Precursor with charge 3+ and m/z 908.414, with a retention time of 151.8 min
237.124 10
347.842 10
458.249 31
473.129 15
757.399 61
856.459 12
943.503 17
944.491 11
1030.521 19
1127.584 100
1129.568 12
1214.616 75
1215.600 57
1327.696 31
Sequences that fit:
1) EDMDFILDC[Carbamidomethyl]AWLSPSSVGLEPWR | 90%
Backbone bonds with an ion: 8 of 22
Source protein: NAD(P)H-dependent oxidoreductase (IGS65_000725, A0AAX1K3V7)
Position in protein: 31-53
Peak identities: 1127.584 [y10], 1214.616 [y11], 757.399 [y6], 458.249 [y3], 1327.696 [y12], 1030.521 [y9], 943.503 [y8], 473.129 [b4-H2O], 856.459 [y7]

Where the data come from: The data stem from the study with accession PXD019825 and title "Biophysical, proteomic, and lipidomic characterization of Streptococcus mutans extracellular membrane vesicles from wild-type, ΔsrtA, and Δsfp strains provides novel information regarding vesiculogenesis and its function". The sample was obtained from Streptococcus mutans serotype C. Sample conditions: material: cytoplasmic membrane; medium: Terleckyj defined medium; genotype: srtA deletion. The digesting enzyme was trypsin. Run on Q Exactive HF.